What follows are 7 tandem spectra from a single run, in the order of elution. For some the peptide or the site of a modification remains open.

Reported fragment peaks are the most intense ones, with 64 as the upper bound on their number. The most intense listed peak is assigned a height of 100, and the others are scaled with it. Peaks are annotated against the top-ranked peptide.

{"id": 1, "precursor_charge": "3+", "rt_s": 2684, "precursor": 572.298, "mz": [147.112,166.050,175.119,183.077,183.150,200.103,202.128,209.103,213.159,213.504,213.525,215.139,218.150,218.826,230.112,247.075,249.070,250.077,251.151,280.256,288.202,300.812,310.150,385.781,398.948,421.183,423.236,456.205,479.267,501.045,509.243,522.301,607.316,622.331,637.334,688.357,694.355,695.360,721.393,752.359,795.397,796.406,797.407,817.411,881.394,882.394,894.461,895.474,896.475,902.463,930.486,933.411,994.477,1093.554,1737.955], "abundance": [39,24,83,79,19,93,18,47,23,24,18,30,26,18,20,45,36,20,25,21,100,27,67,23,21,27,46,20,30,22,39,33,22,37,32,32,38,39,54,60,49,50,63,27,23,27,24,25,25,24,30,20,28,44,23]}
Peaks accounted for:
| m/z | ion |
|---|---|
| 147.112 | y1 +K |
| 479.267 | y3 +K(+57.02)M(+15.99) |
| 637.334 | y5 +GT |
| 752.359 | y6 +D |
| 881.394 | y7 +E |
| 994.477 | y8 +L |
| 1093.554 | y9 +V |
| 200.103 | b2 +AQ |
| 509.243 | b5 +TAH |
| 622.331 | b6 +I |
| 721.393 | b7 +V |
| 688.357 | y6-CH4SO |
| 930.486 | y8-CH4SO |
| 183.077 | b2-NH3 |
| 310.150 | internal TAH |
| 423.236 | internal TAHI |
Interpretation: AQTAHIVLEDGTK(+57.02)M(+15.99)K (0.70)

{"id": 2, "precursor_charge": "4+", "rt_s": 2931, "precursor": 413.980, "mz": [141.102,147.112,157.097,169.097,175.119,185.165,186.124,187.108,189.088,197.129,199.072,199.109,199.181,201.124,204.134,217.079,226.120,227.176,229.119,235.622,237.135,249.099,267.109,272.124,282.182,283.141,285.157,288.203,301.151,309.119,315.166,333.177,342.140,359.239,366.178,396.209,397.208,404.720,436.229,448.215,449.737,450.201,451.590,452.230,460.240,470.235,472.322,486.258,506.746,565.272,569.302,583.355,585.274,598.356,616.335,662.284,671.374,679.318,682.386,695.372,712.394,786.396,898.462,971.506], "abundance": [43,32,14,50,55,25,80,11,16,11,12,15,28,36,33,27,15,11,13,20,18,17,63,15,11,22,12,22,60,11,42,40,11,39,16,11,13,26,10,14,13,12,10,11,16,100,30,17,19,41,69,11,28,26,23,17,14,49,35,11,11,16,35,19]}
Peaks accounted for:
| m/z | ion |
|---|---|
| 147.112 | y1 +K |
| 204.134 | y2 +G |
| 333.177 | y3 +E |
| 470.235 | y4 +H |
| 235.622 | y4 2+ |
| 569.302 | y5 +V |
| 285.157 | y5 2+ |
| 682.386 | y6 +I |
| 898.462 | y8 +SE |
| 449.737 | y8 2+ |
| 451.590 | y12 3+ |
| 186.124 | b2 +GK |
| 301.151 | b3 +D |
| 971.506 | b9 |
| 486.258 | b9 2+ |
| 187.108 | y2-NH3 |
| 315.166 | y3-H2O |
| 452.230 | y4-H2O |
| 169.097 | b2-NH3 |
| 283.141 | b3-H2O |
| 397.208 | b4-NH3 |
| 199.109 | b4-NH3 2+ |
| 157.097 | internal GV |
| 201.124 | internal DI-CO |
| 229.119 | internal DI |
| 237.135 | internal VH |
| 249.099 | internal HE-H2O |
| 267.109 | internal HE |
| 366.178 | internal VHE |
Interpretation: GKDIK(+57.02)GVSEIVHEGK (0.70)

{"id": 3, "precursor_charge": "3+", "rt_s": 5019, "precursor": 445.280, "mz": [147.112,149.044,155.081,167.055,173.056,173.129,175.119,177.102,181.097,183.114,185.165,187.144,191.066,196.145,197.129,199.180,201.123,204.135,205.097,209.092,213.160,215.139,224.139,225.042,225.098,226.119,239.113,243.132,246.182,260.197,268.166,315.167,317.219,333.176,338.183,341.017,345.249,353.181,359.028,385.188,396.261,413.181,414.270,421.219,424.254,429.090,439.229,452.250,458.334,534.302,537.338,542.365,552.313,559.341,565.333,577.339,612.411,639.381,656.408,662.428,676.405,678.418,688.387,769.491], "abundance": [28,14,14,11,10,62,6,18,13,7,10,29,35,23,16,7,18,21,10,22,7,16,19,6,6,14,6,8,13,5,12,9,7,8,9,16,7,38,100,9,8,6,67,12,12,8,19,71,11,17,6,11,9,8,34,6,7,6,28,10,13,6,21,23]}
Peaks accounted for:
| m/z | ion |
|---|---|
| 147.112 | y1 +K |
| 260.197 | y2 +L |
| 317.219 | y3 +G |
| 414.270 | y4 +P |
| 542.365 | y5 +K |
| 656.408 | y6 +N |
| 769.491 | y7 +L |
| 353.181 | b3 +QLE(-18.01) |
| 452.250 | b4 +V |
| 565.333 | b5 +I |
| 678.418 | b6 +L |
| 396.261 | y4-H2O |
| 639.381 | y6-NH3 |
| 224.139 | b2-H2O |
| 424.254 | a4 |
| 537.338 | a5 |
| 268.166 | internal PGL |
Interpretation: QLE(-18.01)VILNKPGLK (0.85)

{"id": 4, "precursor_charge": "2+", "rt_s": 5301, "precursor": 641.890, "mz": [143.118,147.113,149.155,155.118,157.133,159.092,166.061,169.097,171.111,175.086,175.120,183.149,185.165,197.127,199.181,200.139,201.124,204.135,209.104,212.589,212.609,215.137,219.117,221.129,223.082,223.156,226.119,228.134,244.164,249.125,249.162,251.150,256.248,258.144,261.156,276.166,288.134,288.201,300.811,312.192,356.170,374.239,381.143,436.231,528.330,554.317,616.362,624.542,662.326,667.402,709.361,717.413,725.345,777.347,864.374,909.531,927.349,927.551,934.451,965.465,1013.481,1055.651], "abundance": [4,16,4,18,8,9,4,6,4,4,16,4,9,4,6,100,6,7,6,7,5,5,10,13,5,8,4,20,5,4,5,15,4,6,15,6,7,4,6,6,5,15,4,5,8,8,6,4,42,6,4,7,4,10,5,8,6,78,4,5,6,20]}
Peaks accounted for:
| m/z | ion |
|---|---|
| 147.113 | y1 +K |
| 204.135 | y2 +G |
| 261.156 | y3 +G |
| 374.239 | y4 +L |
| 616.362 | y6 +LE |
| 717.413 | y7 +T |
| 927.551 | y9 +PI |
| 1055.651 | y10 +K |
| 528.330 | y10 2+ |
| 228.134 | b2 +(+57.02)-GI |
| 909.531 | b8 |
| 200.139 | a2 |
| 143.118 | internal LG-CO |
| 171.111 | internal LG |
| 197.127 | internal IT-H2O |
| 215.137 | internal IT |
| 312.192 | internal PIT |
| 554.317 | internal PITLE |
| 667.402 | internal PITLEL |
Interpretation: (+57.02)-GIKPITLELGGK (0.70)

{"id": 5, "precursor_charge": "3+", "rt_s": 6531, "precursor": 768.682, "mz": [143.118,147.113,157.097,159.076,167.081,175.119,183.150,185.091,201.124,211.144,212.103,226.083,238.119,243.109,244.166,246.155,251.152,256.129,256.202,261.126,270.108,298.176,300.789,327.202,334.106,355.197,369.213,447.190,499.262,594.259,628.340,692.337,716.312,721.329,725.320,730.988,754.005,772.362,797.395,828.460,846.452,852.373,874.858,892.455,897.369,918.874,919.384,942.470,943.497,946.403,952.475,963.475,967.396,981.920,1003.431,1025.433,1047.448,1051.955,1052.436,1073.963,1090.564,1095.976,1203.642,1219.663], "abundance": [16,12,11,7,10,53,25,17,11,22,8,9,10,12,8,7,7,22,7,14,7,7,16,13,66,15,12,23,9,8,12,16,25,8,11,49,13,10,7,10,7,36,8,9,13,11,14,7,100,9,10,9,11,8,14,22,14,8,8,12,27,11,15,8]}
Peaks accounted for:
| m/z | ion |
|---|---|
| 175.119 | y1 +R |
| 721.329 | y6 |
| 852.373 | y7 +M |
| 918.874 | y16 2+ |
| 1047.448 | y19 2+ +SAV |
| 1095.976 | y20 2+ +P |
| 730.988 | y20 3+ |
| 211.144 | b2 +IP |
| 298.176 | b3 +S |
| 369.213 | b4 +A |
| 183.150 | a2 |
Interpretation: IPSAVGYQPTLATDMGTMQER with a calcium ion in place of two protons (+37.947 Da); the site is not settled (0.40)

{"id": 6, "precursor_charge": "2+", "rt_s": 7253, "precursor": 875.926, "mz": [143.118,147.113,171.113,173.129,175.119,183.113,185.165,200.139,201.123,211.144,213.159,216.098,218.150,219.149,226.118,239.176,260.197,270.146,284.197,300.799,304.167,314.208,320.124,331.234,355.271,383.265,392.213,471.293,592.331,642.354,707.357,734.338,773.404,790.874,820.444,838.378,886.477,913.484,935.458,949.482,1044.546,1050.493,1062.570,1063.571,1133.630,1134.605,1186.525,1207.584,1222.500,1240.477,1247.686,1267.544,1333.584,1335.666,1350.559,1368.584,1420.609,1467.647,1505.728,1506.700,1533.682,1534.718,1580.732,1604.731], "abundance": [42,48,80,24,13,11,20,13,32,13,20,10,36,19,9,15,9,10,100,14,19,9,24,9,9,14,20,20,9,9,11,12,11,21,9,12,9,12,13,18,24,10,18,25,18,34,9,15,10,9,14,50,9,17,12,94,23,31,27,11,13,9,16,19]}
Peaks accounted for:
| m/z | ion |
|---|---|
| 147.113 | y1 +K |
| 218.150 | y2 +A |
| 331.234 | y3 +L |
| 913.484 | y9 |
| 1050.493 | y10 +D(+21.98) |
| 1267.544 | y12 +GC(+57.02) |
| 1368.584 | y13 +T |
| 1467.647 | y14 +V |
| 734.338 | y14 2+ |
| 1580.732 | y15 +L |
| 790.874 | y15 2+ |
| 171.113 | b2 +AV |
| 284.197 | b3 +L |
| 383.265 | b4 +V |
| 838.378 | b8 |
| 1186.525 | b12 |
| 1333.584 | b13 +F |
| 1420.609 | b14 +S |
| 1533.682 | b15 +L |
| 1604.731 | b16 +A |
| 200.139 | y2-H2O |
| 201.123 | y2-NH3 |
| 314.208 | y3-NH3 |
| 1350.559 | y13-H2O |
| 143.118 | a2 |
| 355.271 | a4 |
| 185.165 | internal VL-CO |
| 213.159 | internal VL |
Interpretation: AVLVTGC(+57.02)DSGFGFSLAK with a sodium ion in place of a proton (+21.982 Da) (unlocalised) (0.90)

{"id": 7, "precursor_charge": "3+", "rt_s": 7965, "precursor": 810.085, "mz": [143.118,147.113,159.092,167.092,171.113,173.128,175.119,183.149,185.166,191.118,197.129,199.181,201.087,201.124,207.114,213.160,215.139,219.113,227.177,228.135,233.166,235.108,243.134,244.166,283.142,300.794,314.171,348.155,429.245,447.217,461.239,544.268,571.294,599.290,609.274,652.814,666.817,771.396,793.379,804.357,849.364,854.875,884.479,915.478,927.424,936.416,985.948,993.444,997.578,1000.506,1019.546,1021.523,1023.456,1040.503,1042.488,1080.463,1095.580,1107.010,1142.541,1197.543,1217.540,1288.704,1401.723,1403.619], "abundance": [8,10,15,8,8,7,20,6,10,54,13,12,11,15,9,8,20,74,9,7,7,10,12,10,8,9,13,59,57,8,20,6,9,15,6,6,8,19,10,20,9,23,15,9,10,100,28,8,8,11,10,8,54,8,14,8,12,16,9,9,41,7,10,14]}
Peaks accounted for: -
Interpretation: not identified

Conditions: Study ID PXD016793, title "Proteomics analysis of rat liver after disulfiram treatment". Sample: Rattus norvegicus. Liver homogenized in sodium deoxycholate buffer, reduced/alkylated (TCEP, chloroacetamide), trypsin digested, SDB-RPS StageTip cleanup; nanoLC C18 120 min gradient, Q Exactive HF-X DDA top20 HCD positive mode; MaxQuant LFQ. Sample conditions: strain: Sprague-Dawley; material: liver; treatment: none (standard diet alone); dose: 0 mg/kg body weight; medium: standard diet; time: 12 weeks. Proteins were cut into peptides with trypsin. Acquired with HCD fragmentation.